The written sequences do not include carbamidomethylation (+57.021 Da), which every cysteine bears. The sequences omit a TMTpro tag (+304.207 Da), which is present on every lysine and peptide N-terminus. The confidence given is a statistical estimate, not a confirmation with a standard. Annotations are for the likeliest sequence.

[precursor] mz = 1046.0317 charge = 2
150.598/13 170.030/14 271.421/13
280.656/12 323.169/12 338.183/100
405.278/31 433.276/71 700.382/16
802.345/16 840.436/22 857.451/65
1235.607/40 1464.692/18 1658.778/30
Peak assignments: 338.183 = y2 +YR; 857.451 = y7; 1235.607 = y10 +YSQ; 1464.692 = y13 +GGD; 1658.778 = y15 +PP; 433.276 = b1 +Q; 840.436 = y7-NH3; 405.278 = a1
Top hit: QPPGGDYSQPPPLDYR
Match probability: 0.90
Calculated monoisotopic mass: 2090.0394 Da
Error: +4.5 ppm
Bond coverage: 5 of 15
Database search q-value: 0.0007

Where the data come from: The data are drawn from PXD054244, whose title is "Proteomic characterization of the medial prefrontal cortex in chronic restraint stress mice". The sample was prepared from Mus musculus. Conditions of this sample: material: medial prefrontal cortex. The proteins underwent trypsin digestion. MS instrument: Orbitrap Fusion Lumos.